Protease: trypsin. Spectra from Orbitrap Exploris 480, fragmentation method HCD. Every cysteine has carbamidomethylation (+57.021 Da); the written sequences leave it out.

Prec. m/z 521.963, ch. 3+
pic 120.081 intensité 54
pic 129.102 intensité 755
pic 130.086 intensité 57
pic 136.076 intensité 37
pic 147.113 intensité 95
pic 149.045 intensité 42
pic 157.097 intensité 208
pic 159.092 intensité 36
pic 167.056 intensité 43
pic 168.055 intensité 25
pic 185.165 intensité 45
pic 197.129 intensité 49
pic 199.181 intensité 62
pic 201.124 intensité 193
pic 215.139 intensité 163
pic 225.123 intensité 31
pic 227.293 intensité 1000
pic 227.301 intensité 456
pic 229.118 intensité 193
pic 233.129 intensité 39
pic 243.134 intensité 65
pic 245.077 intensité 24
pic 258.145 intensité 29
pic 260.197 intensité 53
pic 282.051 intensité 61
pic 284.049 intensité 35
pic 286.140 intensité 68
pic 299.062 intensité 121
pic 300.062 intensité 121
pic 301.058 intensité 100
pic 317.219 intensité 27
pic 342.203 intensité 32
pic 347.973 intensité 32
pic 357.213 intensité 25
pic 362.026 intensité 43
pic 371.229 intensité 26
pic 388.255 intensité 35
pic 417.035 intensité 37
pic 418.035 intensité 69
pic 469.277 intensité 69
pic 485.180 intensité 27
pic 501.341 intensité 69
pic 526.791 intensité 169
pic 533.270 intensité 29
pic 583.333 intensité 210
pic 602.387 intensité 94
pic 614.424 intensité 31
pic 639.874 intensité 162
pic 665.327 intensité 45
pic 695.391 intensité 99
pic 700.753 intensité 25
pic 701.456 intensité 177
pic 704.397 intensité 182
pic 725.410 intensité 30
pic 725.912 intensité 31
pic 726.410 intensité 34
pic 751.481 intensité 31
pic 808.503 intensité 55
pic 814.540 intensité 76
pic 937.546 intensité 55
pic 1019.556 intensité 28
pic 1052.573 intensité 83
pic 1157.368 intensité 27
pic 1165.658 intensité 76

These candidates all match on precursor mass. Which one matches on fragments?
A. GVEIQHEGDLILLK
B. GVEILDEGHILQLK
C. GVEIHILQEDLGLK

GVEILDEGHILQLK, option B. Totals of matched b and y ions: 8 for A, 17 for B and 10 for C.

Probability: 99%
Peak labels: 147.113 [y1], 260.197 [y2], 388.255 [y3], 501.341 [y4], 614.424 [y5], 751.481 [y6], 808.503 [y7], 937.546 [y8], 469.277 [y8^2], 1052.573 [y9], 526.791 [y9^2], 1165.658 [y10], 583.333 [y10^2], 639.874 [y11^2], 704.397 [y12^2], 157.097 [b2], 286.140 [b3], 130.086 [y1-NH3], 371.229 [y3-NH3], 695.391 [y12-H2O^2], 129.102 [a2], 258.145 [a3], 215.139 [internal EI-CO], 225.123 [internal EI-H2O], 243.134 [internal EI], 245.077 [internal DE]
Likely also present: DLIVATIAVK/2 at m/z 521.83, with 229.118 [b2], 317.219 [y3], 342.203 [b3], 602.387 [y6], 701.456 [y7], 814.540 [y8]